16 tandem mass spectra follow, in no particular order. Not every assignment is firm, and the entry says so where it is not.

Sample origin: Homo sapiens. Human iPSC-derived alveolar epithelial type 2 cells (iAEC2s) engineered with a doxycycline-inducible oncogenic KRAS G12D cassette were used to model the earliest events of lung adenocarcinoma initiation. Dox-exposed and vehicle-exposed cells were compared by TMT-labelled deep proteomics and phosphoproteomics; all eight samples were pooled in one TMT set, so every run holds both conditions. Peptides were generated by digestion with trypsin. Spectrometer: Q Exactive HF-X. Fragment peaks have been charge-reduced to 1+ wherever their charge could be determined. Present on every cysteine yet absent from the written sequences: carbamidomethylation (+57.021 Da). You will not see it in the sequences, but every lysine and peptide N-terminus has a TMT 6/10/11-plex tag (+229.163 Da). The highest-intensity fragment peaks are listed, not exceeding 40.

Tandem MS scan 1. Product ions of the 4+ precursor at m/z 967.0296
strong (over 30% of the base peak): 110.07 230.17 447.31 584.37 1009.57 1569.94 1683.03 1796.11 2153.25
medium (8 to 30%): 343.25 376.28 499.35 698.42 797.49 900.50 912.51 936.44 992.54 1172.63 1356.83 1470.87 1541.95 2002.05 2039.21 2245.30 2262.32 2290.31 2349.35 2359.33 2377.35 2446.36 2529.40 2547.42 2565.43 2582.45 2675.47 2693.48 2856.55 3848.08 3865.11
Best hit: LGVTANDVKNVIIWGNHSSTQYPDVNHAK
Reliability: 99%
Bond coverage: 21 of 28
Protein: Malate dehydrogenase, cytoplasmic (MDH1, P40925)
Residues: 171-199
Precursor neutral mass: 3864.089 Da
Order taken from the database: G2-V3, T4-D7, V8-K9, W14-G15, S19-T20
Peak annotations: 110.07 is immonium H; 230.17 is cleaved tag; 343.25 is b1; 376.28 is y1; 447.31 is y2; 499.35 is b3; 584.37 is y3; 698.42 is y4; 797.49 is y5; 900.50 is b7; 912.51 is y6; 992.54 is y7-NH3; 1009.57 is y7; 1172.63 is y8; 1356.83 is b9; 1470.87 is b10; 1541.95 is a11; 1569.94 is b11; 1683.03 is b12; 1796.11 is b13; 2039.21 is b15; 2153.25 is b16; 2262.32 is a17; 2290.31 is b17; 2349.35 is a18; 2359.33 is b18-H2O; 2377.35 is b18; 2446.36 is b19-H2O; 2547.42 is b20-H2O; 2565.43 is b20; 2675.47 is b21-H2O; 2693.48 is b21; 2856.55 is b22; 3865.11 is precursor

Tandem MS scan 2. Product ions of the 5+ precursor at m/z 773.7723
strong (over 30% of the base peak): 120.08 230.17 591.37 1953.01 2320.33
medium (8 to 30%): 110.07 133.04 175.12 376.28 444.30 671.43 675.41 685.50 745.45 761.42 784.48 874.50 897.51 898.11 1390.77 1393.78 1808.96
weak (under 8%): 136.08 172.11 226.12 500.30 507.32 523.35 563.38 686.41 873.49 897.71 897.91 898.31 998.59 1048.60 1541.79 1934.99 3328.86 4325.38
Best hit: ITFPGCFTNTCCSHPLSNPAELEESDALGVRR
Reliability: 90%
Bond coverage: 8 of 31
Protein: Isopentenyl-diphosphate Delta-isomerase 1 (IDI1, Q13907)
Residues: 75-106
Precursor neutral mass: 3863.825 Da
Order taken from the database: I1-T2, P4-G5, C6-H14, P15-N18, P19-E24, S25-D26, A27-R31
Peak annotations: 110.07 is immonium H; 120.08 is immonium F; 133.04 is immonium C(cam); 175.12 is y1; 230.17 is cleaved tag; 444.30 is b2; 563.38 is a3; 591.37 is b3; 671.43 is y6; 745.45 is b5; 873.49 is y8; 1541.79 is y14; 1934.99 is y18-H2O; 1953.01 is y18

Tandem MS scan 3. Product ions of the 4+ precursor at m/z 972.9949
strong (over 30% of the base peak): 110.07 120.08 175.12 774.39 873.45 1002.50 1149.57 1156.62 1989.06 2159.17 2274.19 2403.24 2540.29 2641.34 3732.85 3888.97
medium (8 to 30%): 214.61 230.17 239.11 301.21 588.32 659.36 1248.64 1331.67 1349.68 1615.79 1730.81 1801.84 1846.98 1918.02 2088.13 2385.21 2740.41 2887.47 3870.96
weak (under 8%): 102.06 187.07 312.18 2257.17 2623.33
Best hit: ATGEADVEFVTHEDAVAAMSKDKNNMQHR
Reliability: 99%
Bond coverage: 19 of 28
Protein: Heterogeneous nuclear ribonucleoprotein H3 (HNRNPH3, P31942)
Residues: 233-261
Precursor neutral mass: 3887.950 Da
Order taken from the database: T2-E4, M19-D22, K23-Q27
Peak annotations: 102.06 is immonium E; 110.07 is immonium H; 120.08 is immonium F; 175.12 is y1; 187.07 is int. GE; 230.17 is cleaved tag; 239.11 is int. TH; 301.21 is b1; 312.18 is y2; 588.32 is b4; 659.36 is b5; 774.39 is b6; 873.45 is b7; 1002.50 is b8; 1149.57 is b9; 1156.62 is y7; 1248.64 is b10; 1331.67 is b11-H2O; 1349.68 is b11; 1615.79 is b13; 1730.81 is b14; 1801.84 is b15; 1846.98 is y11; 1918.02 is y12; 1989.06 is y13; 2088.13 is y14; 2159.17 is y15; 2257.17 is y16-NH3; 2274.19 is y16; 2385.21 is y17-H2O; 2403.24 is y17; 2540.29 is y18; 2623.33 is y19-H2O; 2641.34 is y19; 2740.41 is y20; 2887.47 is y21; 3888.97 is precursor

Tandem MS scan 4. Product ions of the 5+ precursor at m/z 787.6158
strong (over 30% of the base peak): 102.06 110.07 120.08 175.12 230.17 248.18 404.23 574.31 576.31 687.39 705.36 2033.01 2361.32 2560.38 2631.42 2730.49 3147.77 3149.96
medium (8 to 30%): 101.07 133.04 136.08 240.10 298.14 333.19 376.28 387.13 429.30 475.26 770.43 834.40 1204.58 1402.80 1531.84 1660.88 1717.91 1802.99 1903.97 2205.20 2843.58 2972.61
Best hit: EGSALTEGAKEEGGEEVAKAVLEQEETAAASR
Reliability: 99%
Bond coverage: 21 of 31
Protein: Band 4.1-like protein 3 (EPB41L3, Q9Y2J2)
Residues: 893-924
Precursor neutral mass: 3933.043 Da
Order taken from the database: E1-A4, T6-K10, G14-E15, A18-K19, A30-S31
Peak annotations: 101.07 is immonium Q; 102.06 is immonium E; 175.12 is y1; 230.17 is cleaved tag; 333.19 is y3; 404.23 is y4; 429.30 is int. AK; 475.26 is y5; 574.31 is b4; 576.31 is y6; 687.39 is b5; 705.36 is y7; 770.43 is b6-H2O; 834.40 is y8; 1204.58 is y11; 1402.80 is b10; 1531.84 is b11; 1660.88 is b12; 1717.91 is b13; 1802.99 is y15; 1903.97 is b15; 2033.01 is b16; 2560.38 is b19; 2631.42 is b20; 2730.49 is b21; 2843.58 is b22; 2972.61 is b23

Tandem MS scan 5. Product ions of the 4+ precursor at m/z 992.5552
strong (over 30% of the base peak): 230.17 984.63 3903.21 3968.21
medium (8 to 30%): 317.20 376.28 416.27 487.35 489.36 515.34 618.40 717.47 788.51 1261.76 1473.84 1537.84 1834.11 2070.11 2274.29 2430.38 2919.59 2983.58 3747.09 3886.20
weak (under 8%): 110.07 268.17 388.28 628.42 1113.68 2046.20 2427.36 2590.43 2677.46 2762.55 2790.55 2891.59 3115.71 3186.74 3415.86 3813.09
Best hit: SVVLM[+15.9949]SHLGRPDGVPMPDKYSLEPVAVELK
Reliability: 98%
Bond coverage: 15 of 29
Protein: Phosphoglycerate kinase 1 (PGK1, P00558)
Residues: 57-86
Precursor neutral mass: 3966.192 Da
Order taken from the database: M5-D12, G13-V14, P15-M16, P17-D18, K19-L22, P24-V25
Peak annotations: 110.07 is immonium H; 230.17 is cleaved tag; 268.17 is int. PVA; 317.20 is b1; 376.28 is y1; 388.28 is a2; 416.27 is b2; 487.35 is a3; 489.36 is y2; 515.34 is b3; 618.40 is y3; 628.42 is b4; 717.47 is y4; 788.51 is y5; 984.63 is y7; 1113.68 is y8; 1261.76 is b10-CH4SO; 1473.84 is b12-CH4SO; 1537.84 is b12; 1834.11 is y12; 2046.20 is y14; 2070.11 is b18-CH4SO; 2274.29 is y16; 2427.36 is b19-CH4SO; 2430.38 is y18; 2590.43 is b20-CH4SO; 2677.46 is b21-CH4SO; 2790.55 is b22-CH4SO; 2919.59 is b23-CH4SO; 2983.58 is b23; 3115.71 is b25-CH4SO; 3186.74 is b26-CH4SO

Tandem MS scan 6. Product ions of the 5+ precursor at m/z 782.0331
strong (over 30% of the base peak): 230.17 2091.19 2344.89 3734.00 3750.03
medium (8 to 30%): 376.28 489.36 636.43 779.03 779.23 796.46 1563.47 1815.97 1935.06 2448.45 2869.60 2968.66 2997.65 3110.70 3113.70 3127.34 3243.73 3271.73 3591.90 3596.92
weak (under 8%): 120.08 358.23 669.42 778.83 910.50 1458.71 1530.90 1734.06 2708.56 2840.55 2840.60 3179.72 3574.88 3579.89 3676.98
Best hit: QLNKGTFKEQNDKPYCQNCFLK
Reliability: 90%
Bond coverage: 10 of 21
Protein: Paxillin (PXN, P49023)
Residues: 567-588
Precursor neutral mass: 3905.129 Da
Order taken from the database: L2-E9, Q10-D12, P14-Y15, C16-Q17
Peak annotations: 120.08 is immonium F; 230.17 is cleaved tag; 358.23 is b1; 376.28 is y1; 489.36 is y2; 636.43 is y3; 796.46 is y4; 910.50 is y5; 1458.71 is y9; 1734.06 is b9; 1815.97 is y10; 2091.19 is b12; 2448.45 is b13; 2708.56 is b15; 3110.70 is b18

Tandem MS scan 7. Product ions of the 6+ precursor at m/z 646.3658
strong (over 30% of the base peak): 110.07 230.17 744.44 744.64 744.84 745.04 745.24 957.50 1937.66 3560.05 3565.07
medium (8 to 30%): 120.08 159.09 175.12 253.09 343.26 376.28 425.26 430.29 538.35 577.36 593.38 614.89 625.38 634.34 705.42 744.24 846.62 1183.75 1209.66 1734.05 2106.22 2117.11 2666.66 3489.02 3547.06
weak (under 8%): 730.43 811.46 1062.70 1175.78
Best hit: LSFQHDPETSVLVLRKPGINVASDWSIHLR
Reliability: 90%
Bond coverage: 10 of 29
Protein: Neutral alpha-glucosidase AB (GANAB, Q14697)
Residues: 915-944
Precursor neutral mass: 3872.151 Da
Order taken from the database: H5-D6, P7-D24, H28-L29
Peak annotations: 110.07 is immonium H; 120.08 is immonium F; 159.09 is immonium W; 175.12 is y1; 230.17 is cleaved tag; 343.26 is b1; 425.26 is y3; 430.29 is b2; 538.35 is y4; 577.36 is b3; 625.38 is y5; 705.42 is b4; 811.46 is y6; 957.50 is b6

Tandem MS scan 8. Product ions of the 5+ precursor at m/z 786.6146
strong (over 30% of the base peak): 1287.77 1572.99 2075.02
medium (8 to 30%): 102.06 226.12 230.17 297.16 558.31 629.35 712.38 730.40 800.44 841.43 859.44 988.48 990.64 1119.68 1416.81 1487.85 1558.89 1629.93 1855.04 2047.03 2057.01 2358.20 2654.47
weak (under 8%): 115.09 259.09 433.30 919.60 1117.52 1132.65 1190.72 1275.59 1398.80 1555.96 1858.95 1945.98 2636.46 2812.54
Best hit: AEGAATEEEGTPKESEPQAAAEPAEAKEGK
Reliability: 99%
Bond coverage: 20 of 29
Protein: Brain acid soluble protein 1 (BASP1, P80723)
Residues: 26-55
Precursor neutral mass: 3928.037 Da
Order taken from the database: A1-A4, G10-T11, P12-E14, P17-Q18, K27-E28, G29-K30
Peak annotations: 102.06 is immonium E; 226.12 is int. PQ; 230.17 is cleaved tag; 259.09 is int. EE; 297.16 is int. PQA; 433.30 is y2; 558.31 is b4; 629.35 is b5; 712.38 is b6-H2O; 730.40 is b6; 800.44 is int. PKESE; 841.43 is b7-H2O; 859.44 is b7; 919.60 is y4; 988.48 is b8; 990.64 is y5; 1117.52 is b9; 1119.68 is y6; 1190.72 is y7; 1275.59 is b11; 1287.77 is y8; 1398.80 is y9-H2O; 1416.81 is y9; 1487.85 is y10; 1558.89 is y11; 1629.93 is y12; 1855.04 is y14; 1858.95 is b14; 1945.98 is b15; 2047.03 is a16; 2057.01 is b16-H2O; 2075.02 is b16; 2636.46 is y19-H2O; 2654.47 is y19; 2812.54 is y21

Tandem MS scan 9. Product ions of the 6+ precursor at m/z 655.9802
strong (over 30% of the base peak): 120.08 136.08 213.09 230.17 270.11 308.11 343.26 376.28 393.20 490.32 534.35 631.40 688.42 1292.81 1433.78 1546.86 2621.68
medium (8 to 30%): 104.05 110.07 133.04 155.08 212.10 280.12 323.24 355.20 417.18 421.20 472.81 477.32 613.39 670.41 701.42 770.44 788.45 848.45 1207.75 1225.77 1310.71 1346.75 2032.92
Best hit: LFPNSLDQTDM[+15.9949]HGDSEYNIMFGPDICGPGTK
Reliability: 70%
Other candidates: LFPNSLDQTDMHGDSEYNIM[+15.9949]FGPDICGPGTK 20%
Protein: Calreticulin (CALR, P27797)
Residues: 112-142
Precursor neutral mass: 3929.838 Da
Peak annotations (best match): 104.05 is immonium M; 110.07 is immonium H; 120.08 is immonium F; 133.04 is immonium C(cam); 136.08 is immonium Y; 155.08 is int. GP; 212.10 is int. PN; 213.09 is int. PD; 230.17 is cleaved tag; 270.11 is int. GPD; 343.26 is b1; 376.28 is y1; 417.18 is int. FGPD; 477.32 is y2; 490.32 is b2; 534.35 is y3; 613.39 is y4-H2O; 631.40 is y4; 670.41 is y5-H2O; 688.42 is y5; 701.42 is b4; 770.44 is b5-H2O; 788.45 is b5; 848.45 is y6; 2032.92 is b16

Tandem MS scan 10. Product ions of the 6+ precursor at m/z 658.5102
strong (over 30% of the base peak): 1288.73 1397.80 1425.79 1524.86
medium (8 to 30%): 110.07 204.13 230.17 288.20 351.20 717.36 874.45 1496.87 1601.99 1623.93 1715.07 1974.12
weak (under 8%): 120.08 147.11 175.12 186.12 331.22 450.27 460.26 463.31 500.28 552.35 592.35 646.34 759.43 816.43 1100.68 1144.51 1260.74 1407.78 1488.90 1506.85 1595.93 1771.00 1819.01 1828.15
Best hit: TPSSDVLVFDYTKHPSKPDPSGECNPDLR
Reliability: 90%
Bond coverage: 7 of 28
Protein: Histone-binding protein RBBP4 (RBBP4, Q09028)
Residues: 144-172
Precursor neutral mass: 3945.018 Da
Order taken from the database: P2-D5, L7-D19, P20-N25, P26-D27
Peak annotations: 110.07 is immonium H; 120.08 is immonium F; 175.12 is y1; 230.17 is cleaved tag; 288.20 is y2; 331.22 is b1; 500.28 is y4; 717.36 is b5; 816.43 is b6; 1144.51 is y10

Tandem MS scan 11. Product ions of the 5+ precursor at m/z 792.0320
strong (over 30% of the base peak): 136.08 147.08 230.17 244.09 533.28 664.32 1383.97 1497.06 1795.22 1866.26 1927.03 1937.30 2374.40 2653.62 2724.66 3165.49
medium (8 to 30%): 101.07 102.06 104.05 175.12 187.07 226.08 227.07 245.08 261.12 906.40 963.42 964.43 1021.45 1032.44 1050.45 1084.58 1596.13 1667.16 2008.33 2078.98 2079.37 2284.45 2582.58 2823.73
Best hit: SGGGSCGGGGSYSASSSSSAAAAAGAAVLPVKKPK
Reliability: 90%
Bond coverage: 12 of 34
Protein: Polycomb protein SUZ12 (SUZ12, Q15022)
Residues: 41-75
Precursor neutral mass: 3955.124 Da
Order taken from the database: S1-G9, Y12-A20, G25-A26, P30-K35
Peak annotations: 136.08 is immonium Y; 230.17 is cleaved tag; 906.40 is b9; 963.42 is b10; 1032.44 is b11-H2O; 1050.45 is b11; 1383.97 is y6; 1497.06 is y7; 1596.13 is y8; 1667.16 is y9; 1795.22 is y11; 1866.26 is y12; 1937.30 is y13; 2008.33 is y14; 2079.37 is y15

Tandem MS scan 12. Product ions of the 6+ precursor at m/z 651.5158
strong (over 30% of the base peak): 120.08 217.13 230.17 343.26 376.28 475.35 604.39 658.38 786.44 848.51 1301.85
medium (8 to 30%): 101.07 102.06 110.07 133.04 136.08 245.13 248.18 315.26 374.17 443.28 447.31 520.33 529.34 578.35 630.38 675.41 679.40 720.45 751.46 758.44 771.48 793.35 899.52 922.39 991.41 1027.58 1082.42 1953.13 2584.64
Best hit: IWEQIQPDLHTNDECVATYKGVPFEVK
Reliability: 90%
Bond coverage: 11 of 26
Protein: Aminoacyl tRNA synthase complex-interacting multifunctional protein 1 (AIMP1, Q12904)
Residues: 270-296
Precursor neutral mass: 3903.051 Da
Order taken from the database: P7-V22
Peak annotations: 101.07 is immonium Q; 102.06 is immonium E; 110.07 is immonium H; 120.08 is immonium F; 133.04 is immonium C(cam); 136.08 is immonium Y; 217.13 is int. PF-CO; 230.17 is cleaved tag; 245.13 is int. PF; 315.26 is a1; 343.26 is b1; 374.17 is int. PFE; 376.28 is y1; 475.35 is y2; 529.34 is b2; 578.35 is int. YKG; 604.39 is y3; 630.38 is a3; 658.38 is b3; 679.40 is int. TYKG; 751.46 is y4; 758.44 is a4; 786.44 is b4; 848.51 is y5; 899.52 is b5; 1027.58 is b6

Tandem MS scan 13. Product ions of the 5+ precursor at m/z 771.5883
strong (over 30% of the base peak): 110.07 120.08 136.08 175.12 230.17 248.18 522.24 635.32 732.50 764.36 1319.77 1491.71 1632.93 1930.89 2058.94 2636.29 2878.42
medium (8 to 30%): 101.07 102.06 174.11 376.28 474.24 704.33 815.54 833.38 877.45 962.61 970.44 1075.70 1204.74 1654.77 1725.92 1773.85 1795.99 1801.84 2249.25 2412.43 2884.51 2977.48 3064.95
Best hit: EDTEEHHLRDYFEQYGKIEVIEIMTDR
Reliability: 99%
Bond coverage: 17 of 26
Precursor neutral mass: 3852.905 Da
Order taken from the database: E1-D2, T3-E4, H7-D10, G16-K17, I18-E19, M24-D26
Peak annotations: 101.07 is immonium Q; 102.06 is immonium E; 110.07 is immonium H; 120.08 is immonium F; 136.08 is immonium Y; 175.12 is y1; 230.17 is cleaved tag; 474.24 is b2; 522.24 is y4; 635.32 is y5; 704.33 is b4; 764.36 is y6; 833.38 is b5; 877.45 is y7; 970.44 is b6; 1491.71 is b10; 1632.93 is y12; 1654.77 is b11; 1773.85 is a12; 1795.99 is y13; 1801.84 is b12; 1930.89 is b13; 2058.94 is b14; 2636.29 is b17; 2878.42 is b19; 2884.51 is y21; 2977.48 is b20

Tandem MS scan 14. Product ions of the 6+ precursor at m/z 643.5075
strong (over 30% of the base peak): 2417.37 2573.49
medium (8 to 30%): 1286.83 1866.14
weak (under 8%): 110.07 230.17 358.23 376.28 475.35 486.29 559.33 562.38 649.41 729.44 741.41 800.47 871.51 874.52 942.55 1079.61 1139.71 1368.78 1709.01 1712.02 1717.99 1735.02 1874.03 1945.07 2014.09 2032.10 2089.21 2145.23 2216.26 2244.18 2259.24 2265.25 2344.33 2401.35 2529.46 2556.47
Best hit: TIDLGAAAHYTGDKASPDQNASTHTPQSSVK
Reliability: 90%
Bond coverage: 11 of 30
Protein: Clathrin interactor 1 (CLINT1, Q14677)
Residues: 284-314
Precursor neutral mass: 3855.001 Da
Order taken from the database: T1-D3, L4-G5, Y10-T25, P26-Q27
Peak annotations: 110.07 is immonium H; 230.17 is cleaved tag; 376.28 is y1; 475.35 is y2; 559.33 is b3; 562.38 is y3; 649.41 is y4; 729.44 is b5; 800.47 is b6; 871.51 is b7; 874.52 is y6; 942.55 is b8; 1079.61 is b9

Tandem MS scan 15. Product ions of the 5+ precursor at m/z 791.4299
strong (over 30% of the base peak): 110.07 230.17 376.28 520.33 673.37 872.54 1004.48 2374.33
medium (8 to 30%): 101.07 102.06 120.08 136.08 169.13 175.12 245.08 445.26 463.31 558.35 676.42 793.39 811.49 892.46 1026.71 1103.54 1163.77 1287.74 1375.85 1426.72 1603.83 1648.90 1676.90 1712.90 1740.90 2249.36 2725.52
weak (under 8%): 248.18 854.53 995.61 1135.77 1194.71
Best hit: VLKQVHPDTGISSKAM[+15.9949]GIM[+15.9949]NSFVNDIFER
Reliability: 90%
Bond coverage: 7 of 28
Precursor neutral mass: 3952.113 Da
Order taken from the database: V1-V5, P7-D8, T9-A15, M16-F22, N24-E28
Peak annotations: 101.07 is immonium Q; 102.06 is immonium E; 110.07 is immonium H; 120.08 is immonium F; 175.12 is y1; 230.17 is cleaved tag; 793.39 is y6; 892.46 is y7; 1026.71 is b5; 1135.77 is a6; 1163.77 is b6; 1375.85 is b8; 2249.36 is b15

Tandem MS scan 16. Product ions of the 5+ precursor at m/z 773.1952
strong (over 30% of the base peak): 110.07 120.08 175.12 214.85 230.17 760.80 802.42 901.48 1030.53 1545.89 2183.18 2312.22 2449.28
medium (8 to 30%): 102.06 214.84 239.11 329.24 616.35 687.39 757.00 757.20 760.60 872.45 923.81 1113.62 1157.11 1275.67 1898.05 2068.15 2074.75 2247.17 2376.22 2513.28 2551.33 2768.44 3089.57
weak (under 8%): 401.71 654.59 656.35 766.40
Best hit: VTGEADVEFATHEDAVAAM[+15.9949]SKDKANMQHR
Reliability: 85%
Bond coverage: 11 of 28
Protein: Heterogeneous nuclear ribonucleoprotein H (HNRNPH1, P31943)
Residues: 327-355
Precursor neutral mass: 3860.940 Da
Order taken from the database: T2-E4, F9-T11, D14-D22, K23-H28
Peak annotations: 102.06 is immonium E; 110.07 is immonium H; 120.08 is immonium F; 175.12 is y1; 230.17 is cleaved tag; 239.11 is int. TH; 329.24 is b1; 616.35 is b4; 687.39 is b5; 802.42 is b6; 901.48 is b7; 1030.53 is b8; 1113.62 is y7; 1898.05 is y13-CH4SO; 2068.15 is y15-CH4SO; 2183.18 is y16-CH4SO; 2247.17 is y16; 2312.22 is y17-CH4SO; 2376.22 is y17; 2449.28 is y18-CH4SO; 2513.28 is y18; 2768.44 is y21-CH4SO; 3089.57 is b23-NH3